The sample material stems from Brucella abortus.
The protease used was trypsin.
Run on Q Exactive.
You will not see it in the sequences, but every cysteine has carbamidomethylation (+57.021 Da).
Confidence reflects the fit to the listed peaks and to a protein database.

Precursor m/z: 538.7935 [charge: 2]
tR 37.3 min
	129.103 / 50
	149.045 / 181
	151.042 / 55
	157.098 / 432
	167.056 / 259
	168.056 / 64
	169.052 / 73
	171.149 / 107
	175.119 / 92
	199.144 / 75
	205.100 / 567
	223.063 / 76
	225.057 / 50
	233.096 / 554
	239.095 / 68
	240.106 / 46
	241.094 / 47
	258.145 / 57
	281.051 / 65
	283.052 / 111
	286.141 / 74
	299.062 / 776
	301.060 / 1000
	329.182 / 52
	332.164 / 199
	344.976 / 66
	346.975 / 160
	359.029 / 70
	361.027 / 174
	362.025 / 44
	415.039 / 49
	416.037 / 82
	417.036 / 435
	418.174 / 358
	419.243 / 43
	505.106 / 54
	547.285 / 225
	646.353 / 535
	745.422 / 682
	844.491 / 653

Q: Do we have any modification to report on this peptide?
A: No, none.

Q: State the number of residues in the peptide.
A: The peptide has 10 residues.

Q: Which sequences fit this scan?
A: TMVVVEGVSR, probability 99%

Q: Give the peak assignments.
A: y1 = 175.119; y5 = 547.285; y6 = 646.353; y7 = 745.422; y8 = 844.491; b2 = 233.096; b3 = 332.164; a2 = 205.100; int GV-CO = 129.103; int GV = 157.098; int VV-CO = 171.149; int VV = 199.144; int VEG = 286.141

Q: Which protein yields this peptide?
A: UbiB (ubiB, Q576Q1), residues 406 to 415.

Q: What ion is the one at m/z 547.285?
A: The ion y5 accounts for m/z 547.285: the last 5 residues (EGVSR), charge 1+.

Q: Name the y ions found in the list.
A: y1, y5, y6, y7 and y8.

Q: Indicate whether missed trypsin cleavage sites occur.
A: None present.